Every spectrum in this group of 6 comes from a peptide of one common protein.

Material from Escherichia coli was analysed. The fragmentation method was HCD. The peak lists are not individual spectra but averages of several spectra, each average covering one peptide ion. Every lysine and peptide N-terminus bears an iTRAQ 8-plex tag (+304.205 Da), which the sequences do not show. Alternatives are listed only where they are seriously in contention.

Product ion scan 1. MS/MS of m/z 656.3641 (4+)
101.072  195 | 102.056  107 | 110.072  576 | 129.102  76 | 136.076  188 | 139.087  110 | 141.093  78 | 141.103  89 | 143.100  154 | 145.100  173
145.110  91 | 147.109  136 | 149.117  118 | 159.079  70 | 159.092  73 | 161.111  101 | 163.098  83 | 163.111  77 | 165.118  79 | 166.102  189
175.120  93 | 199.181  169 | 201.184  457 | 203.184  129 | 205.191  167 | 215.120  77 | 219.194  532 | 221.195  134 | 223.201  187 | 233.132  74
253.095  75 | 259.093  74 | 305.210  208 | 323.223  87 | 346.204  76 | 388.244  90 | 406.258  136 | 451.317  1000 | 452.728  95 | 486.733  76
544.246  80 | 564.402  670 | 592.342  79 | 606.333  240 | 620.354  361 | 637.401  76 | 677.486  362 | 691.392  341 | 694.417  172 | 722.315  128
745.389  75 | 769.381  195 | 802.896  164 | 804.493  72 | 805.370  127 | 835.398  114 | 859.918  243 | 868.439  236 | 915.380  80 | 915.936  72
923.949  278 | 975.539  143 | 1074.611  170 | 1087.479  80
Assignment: TVDALGNVHYDDNQVILK
ID confidence: 0.99
Ions assigned: 451.317 [y1], 564.402 [y2], 677.486 [y3], 406.258 [b1], 620.354 [b3], 691.392 [b4], 975.539 [b7], 1074.611 [b8], 606.333 [b9++], 745.389 [b11++], 802.896 [b12++], 859.918 [b13++], 923.949 [b14++], 101.072 [Imm-Q], 110.072 [Imm-H], 136.076 [Imm-Y], 305.210 [tag ion]

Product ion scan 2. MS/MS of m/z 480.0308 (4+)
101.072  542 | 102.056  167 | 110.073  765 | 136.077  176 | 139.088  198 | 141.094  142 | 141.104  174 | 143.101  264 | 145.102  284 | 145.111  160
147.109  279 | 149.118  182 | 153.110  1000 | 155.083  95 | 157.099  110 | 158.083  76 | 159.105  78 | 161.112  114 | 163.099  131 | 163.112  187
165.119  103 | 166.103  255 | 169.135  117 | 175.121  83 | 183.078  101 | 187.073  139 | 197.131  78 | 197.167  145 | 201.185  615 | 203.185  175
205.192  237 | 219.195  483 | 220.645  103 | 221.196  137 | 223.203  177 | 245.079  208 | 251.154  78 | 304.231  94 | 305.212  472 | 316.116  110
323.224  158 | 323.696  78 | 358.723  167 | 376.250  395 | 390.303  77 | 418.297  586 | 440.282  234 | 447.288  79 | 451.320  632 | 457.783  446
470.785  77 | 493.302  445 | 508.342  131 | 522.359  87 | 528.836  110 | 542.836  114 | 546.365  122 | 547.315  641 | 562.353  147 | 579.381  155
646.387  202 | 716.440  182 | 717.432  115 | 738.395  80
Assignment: LQADEVQLHQK
ID confidence: 0.99
Ions assigned: 451.320 [y1], 579.381 [y2], 716.440 [y3], 358.723 [y3++], 528.836 [y6++], 418.297 [b1], 546.365 [b2], 562.353 [y2-NH3], 470.785 [y5-NH3++], 390.303 [a1], 316.116 [internal ADE], 101.072 [Imm-Q], 102.056 [Imm-E], 110.073 [Imm-H], 305.212 [tag ion], 717.432 [y3 isotope]

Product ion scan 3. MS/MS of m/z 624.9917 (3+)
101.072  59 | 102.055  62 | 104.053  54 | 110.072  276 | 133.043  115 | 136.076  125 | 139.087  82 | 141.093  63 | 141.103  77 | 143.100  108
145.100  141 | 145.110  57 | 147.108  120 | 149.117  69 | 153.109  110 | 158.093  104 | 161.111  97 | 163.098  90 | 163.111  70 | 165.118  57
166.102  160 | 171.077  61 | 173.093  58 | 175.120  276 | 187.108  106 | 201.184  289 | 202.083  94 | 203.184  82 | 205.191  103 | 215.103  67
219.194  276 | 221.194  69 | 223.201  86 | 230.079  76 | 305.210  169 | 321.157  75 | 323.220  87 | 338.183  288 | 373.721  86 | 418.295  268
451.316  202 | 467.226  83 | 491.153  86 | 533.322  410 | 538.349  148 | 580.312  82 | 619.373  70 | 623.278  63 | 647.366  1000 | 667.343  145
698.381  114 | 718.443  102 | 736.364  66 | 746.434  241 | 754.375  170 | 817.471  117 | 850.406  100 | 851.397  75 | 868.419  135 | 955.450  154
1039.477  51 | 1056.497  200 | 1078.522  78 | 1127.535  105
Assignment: LDNVATSNSSIEYR
ID confidence: 0.99
Ions assigned: 175.120 [y1], 338.183 [y2], 467.226 [y3], 580.312 [y4], 667.343 [y5], 754.375 [y6], 868.419 [y7], 955.450 [y8], 1056.497 [y9], 1127.535 [y10], 418.295 [b1], 533.322 [b2], 647.366 [b3], 746.434 [b4], 817.471 [b5], 158.093 [y1-NH3], 321.157 [y2-NH3], 736.364 [y6-H2O], 850.406 [y7-H2O], 851.397 [y7-NH3], 1039.477 [y9-NH3], 619.373 [a3], 718.443 [a4], 145.100 [internal AT-CO], 173.093 [internal AT], 202.083 [internal SN], 230.079 [internal DN], 102.055 [Imm-E], 136.076 [Imm-Y], 305.210 [tag ion]

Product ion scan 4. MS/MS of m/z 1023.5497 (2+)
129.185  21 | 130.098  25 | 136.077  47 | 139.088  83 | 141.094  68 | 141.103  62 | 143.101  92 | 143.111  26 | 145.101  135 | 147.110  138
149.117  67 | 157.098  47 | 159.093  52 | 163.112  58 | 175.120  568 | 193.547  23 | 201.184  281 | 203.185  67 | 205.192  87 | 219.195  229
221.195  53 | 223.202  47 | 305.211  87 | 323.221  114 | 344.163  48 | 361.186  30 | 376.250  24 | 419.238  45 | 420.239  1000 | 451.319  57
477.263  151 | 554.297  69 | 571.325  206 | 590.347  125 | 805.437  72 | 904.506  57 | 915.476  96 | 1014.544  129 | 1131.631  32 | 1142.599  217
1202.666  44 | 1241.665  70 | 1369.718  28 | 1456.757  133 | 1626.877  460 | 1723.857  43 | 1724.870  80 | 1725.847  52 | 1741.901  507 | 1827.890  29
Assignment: N(+0.98)GISQVGAVASWPIADR
ID confidence: 0.99
Ions assigned: 175.120 [y1], 361.186 [y3], 571.325 [y5], 915.476 [y8], 1014.544 [y9], 1142.599 [y11], 1241.665 [y12], 1369.718 [y13], 1456.757 [y14], 1626.877 [y16], 420.239 [b1], 477.263 [b2], 590.347 [b3], 805.437 [b5], 904.506 [b6], 1131.631 [b9], 1202.666 [b10], 344.163 [y3-NH3], 554.297 [y5-NH3], 157.098 [internal VG], 159.093 [Imm-W], 305.211 [tag ion]

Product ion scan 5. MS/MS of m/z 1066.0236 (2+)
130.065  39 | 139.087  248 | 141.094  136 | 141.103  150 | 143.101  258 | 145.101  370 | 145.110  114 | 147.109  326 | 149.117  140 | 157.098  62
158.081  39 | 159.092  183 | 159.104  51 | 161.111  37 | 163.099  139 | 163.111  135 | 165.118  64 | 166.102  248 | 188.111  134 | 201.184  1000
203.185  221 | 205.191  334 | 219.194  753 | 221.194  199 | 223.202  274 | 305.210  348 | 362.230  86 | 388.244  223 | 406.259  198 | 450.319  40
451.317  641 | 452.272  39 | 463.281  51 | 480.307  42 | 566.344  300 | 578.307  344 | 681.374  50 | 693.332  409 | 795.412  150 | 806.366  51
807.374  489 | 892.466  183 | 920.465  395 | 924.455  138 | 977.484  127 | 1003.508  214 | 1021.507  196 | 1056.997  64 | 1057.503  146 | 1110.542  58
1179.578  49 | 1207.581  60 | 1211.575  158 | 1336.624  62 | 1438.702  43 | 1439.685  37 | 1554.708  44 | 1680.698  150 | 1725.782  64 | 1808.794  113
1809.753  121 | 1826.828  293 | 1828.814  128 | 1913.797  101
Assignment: TGDDNITWENDDK
ID confidence: 0.99
Ions assigned: 451.317 [y1], 566.344 [y2], 681.374 [y3], 795.412 [y4], 924.455 [y5], 1110.542 [y6], 1211.575 [y7], 1438.702 [y9], 1725.782 [y12], 406.259 [b1], 463.281 [b2], 578.307 [b3], 693.332 [b4], 807.374 [b5], 920.465 [b6], 1021.507 [b7], 1207.581 [b8], 1336.624 [b9], 1003.508 [b7-H2O], 892.466 [a6], 1179.578 [a8], 1057.503 [precursor-NH3++], 159.092 [Imm-W], 305.210 [tag ion], 1439.685 [y9 isotope]

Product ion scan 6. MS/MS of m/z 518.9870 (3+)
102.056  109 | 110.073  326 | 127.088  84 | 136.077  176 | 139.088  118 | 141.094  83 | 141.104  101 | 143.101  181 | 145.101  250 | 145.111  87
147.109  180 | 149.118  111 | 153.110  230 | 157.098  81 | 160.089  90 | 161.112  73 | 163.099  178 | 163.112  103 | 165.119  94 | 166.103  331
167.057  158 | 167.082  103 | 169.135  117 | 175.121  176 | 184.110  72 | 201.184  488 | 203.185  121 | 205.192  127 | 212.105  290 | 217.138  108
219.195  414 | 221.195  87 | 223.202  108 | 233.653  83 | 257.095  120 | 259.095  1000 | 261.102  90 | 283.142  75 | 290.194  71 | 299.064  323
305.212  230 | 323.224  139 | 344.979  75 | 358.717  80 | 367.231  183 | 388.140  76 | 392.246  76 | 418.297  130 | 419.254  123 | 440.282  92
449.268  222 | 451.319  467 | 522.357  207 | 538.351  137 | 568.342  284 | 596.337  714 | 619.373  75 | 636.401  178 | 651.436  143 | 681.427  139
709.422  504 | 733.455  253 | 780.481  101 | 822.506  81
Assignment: SGFLIPNAK
ID confidence: 0.99
Ions assigned: 451.319 [y1], 522.357 [y2], 636.401 [y3], 733.455 [y4], 367.231 [y4++], 392.246 [b1], 449.268 [b2], 596.337 [b3], 709.422 [b4], 822.506 [b5], 619.373 [y3-NH3], 358.717 [y4-NH3++], 568.342 [a3], 681.427 [a4], 283.142 [internal PNA], 305.212 [tag ion]

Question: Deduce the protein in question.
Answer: LPS-assembly protein LptD (lptD, P31554).

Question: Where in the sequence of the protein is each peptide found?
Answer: LQADEVQLHQK (82-92), TVDALGNVHYDDNQVILK (103-120), SGFLIPNAK (226-234), TGDDNITWENDDK (590-602), LDNVATSNSSIEYR (632-645), NGISQVGAVASWPIADR (680-696).

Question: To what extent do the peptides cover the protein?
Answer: Covered: 82 of 784 residues = 10%.